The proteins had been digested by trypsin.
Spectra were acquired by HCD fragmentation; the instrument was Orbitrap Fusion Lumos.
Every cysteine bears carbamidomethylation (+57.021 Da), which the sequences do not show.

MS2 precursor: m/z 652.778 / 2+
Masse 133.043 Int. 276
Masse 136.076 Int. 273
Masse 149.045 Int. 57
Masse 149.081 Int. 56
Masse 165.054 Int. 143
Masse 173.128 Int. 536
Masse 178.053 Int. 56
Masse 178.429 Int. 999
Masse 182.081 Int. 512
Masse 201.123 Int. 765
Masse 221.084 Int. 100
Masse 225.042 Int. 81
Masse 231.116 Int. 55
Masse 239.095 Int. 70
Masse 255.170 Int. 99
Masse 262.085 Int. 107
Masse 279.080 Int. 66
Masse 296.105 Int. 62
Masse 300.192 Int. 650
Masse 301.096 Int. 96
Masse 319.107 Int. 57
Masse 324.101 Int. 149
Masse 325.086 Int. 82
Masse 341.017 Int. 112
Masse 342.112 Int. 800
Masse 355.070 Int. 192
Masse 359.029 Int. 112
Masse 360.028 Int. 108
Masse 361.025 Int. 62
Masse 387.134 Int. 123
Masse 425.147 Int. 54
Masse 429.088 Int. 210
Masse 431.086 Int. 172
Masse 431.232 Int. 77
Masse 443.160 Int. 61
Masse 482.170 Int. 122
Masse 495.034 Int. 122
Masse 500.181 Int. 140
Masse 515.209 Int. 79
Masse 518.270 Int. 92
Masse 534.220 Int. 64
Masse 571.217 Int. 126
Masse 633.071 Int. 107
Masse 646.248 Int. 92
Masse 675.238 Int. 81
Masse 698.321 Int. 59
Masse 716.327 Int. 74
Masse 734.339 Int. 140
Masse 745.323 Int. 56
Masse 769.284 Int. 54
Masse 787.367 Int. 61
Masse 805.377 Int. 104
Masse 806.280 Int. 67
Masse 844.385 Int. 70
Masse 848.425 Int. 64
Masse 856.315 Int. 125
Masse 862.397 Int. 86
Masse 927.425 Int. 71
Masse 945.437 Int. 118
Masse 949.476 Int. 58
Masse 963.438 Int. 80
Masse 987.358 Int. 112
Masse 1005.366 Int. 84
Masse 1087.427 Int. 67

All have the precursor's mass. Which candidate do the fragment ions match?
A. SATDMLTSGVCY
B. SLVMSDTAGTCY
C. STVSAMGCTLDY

Result: B, SLVMSDTAGTCY.

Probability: 99%
Peaks accounted for: {"342.11": "y_2", "201.12": "b_2", "300.19": "b_3", "173.13": "a_2", "182.08": "y_1", "133.04": "immonium C(cam)", "136.08": "immonium Y", "324.10": "y_2-H2O", "500.18": "y_4", "734.34": "b_7", "571.22": "y_5", "856.32": "y_8-H2O", "482.17": "y_4-H2O", "945.44": "b_10-H2O", "987.36": "y_9-H2O", "262.09": "TC internal", "805.38": "b_8", "301.10": "GTC-H2O internal", "862.40": "b_9", "1005.37": "y_9", "963.44": "b_10", "431.23": "b_4", "716.33": "b_7-H2O", "844.39": "b_9-H2O", "443.16": "y_3", "787.37": "b_8-H2O", "319.11": "GTC internal", "231.12": "VM internal", "769.28": "y_7-H2O", "425.15": "y_3-H2O"}